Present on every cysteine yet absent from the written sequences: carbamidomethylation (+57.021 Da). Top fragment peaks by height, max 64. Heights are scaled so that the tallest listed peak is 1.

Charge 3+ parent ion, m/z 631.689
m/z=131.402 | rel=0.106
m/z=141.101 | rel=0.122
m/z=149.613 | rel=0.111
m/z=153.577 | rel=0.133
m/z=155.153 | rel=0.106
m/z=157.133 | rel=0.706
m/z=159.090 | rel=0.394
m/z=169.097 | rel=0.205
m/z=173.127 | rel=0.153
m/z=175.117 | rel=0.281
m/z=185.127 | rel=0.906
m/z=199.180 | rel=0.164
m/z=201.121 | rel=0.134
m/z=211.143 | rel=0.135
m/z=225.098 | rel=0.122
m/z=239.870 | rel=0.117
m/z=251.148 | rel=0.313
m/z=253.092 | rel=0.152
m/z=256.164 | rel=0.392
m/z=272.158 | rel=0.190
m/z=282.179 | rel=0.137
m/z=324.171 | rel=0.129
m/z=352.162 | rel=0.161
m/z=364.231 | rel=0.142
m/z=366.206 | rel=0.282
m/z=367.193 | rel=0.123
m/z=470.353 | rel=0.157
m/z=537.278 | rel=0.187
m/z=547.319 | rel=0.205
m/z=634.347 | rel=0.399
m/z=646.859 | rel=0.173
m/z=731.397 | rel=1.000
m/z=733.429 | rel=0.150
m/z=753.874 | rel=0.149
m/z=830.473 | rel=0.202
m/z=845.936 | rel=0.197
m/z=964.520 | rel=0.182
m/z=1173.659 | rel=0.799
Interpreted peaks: y1 +R 175.117, y5 547.319, y6 +S 634.347, y7 +P 731.397, y7^2 366.206, y8 +V 830.473, y11 +PFV 1173.659, b2 +LA 185.127, b3 +A 256.164, b9 964.520, y12-H2O^2 646.859, a2 157.133, internal-TV-CO 173.127, internal-TV 201.121, internal-DH-CO 225.098, internal-DH 253.092, internal-VTA 272.158, internal-VDH 352.162
First choice: LAALVDHPFVVPSTVTAR (prob. 99%)
Elemental formula: C87H141N23O24; Calculated mass: 1892.0520 Da; Intensity explained: 66%; Backbone bonds with an ion: 9 of 17; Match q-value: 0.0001; Source protein: Phosphoheptose isomerase (gmhA, A0A0K2GJ66); Location: 150-167; Taxon: Nitrospira moscoviensis; Observed mass: 1892.045 Da; Order not fixed by the main ion series: L1-A2, L4-H7, P8-F9, T14-A17

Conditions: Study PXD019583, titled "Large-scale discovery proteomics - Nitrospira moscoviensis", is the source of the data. organism=Nitrospira moscoviensis. enzyme=trypsin. MS used: Q Exactive.